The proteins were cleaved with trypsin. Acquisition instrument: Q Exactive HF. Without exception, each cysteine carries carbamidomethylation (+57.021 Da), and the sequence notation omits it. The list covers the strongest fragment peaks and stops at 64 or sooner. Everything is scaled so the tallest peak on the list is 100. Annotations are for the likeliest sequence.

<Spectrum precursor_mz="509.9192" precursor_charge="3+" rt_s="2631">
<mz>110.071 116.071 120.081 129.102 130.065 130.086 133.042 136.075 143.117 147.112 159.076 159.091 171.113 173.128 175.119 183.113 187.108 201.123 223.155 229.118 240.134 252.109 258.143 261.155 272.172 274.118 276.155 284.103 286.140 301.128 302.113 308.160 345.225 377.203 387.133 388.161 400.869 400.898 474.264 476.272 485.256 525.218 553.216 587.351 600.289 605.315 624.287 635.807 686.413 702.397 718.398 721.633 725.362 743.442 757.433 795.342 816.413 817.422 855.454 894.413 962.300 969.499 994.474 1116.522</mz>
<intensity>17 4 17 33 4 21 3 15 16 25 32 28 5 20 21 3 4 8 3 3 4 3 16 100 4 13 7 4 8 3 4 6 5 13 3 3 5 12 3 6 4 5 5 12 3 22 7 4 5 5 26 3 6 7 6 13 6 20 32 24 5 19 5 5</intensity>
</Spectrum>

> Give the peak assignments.
- y1, 147.112
- y2, 276.155
- y3, 377.203
- y4, 476.272
- y5, 605.315
- y6, 718.398
- y7, 855.454
- y8, 969.499
- y8(2+), 485.256
- y10(2+), 635.807
- b2, 159.076
- b3, 258.143
- y1-H2O, 129.102
- y1-NH3, 130.086
- b3-H2O, 240.134
- internal AVD, 286.140
- internal DWNH, 553.216
- imm. H, 110.071
- imm. W, 159.091

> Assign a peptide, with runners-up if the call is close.
SAVDWNHIEVTEK - confident

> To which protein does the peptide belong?
Putative cortactin (A0A3Q0KVC0), residues 84 to 96.

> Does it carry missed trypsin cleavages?
No missed cleavages.

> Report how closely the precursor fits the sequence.
That is an error of -0.5 ppm, since the calculated m/z is 509.9195.